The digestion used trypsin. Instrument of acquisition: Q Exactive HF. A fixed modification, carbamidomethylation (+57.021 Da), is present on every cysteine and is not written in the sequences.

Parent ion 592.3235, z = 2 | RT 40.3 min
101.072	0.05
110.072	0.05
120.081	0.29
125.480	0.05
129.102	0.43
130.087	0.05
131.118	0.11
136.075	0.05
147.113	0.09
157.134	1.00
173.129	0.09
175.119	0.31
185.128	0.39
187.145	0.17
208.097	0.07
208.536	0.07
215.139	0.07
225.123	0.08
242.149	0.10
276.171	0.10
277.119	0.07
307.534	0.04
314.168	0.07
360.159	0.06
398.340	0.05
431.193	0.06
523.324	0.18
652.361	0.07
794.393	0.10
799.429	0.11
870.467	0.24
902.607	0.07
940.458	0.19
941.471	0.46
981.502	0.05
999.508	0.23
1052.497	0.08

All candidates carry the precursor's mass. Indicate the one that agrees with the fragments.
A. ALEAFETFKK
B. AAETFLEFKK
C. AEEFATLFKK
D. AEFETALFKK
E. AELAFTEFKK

Best fit: A

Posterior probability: 99%
Annotated peaks:
147.113	y1
523.324	y4
652.361	y5
799.429	y6
870.467	y7
999.508	y8
185.128	b2
314.168	b3
129.102	y1-H2O
130.087	y1-NH3
981.502	y8-H2O
157.134	a2
276.171	internal FK
120.081	imm. F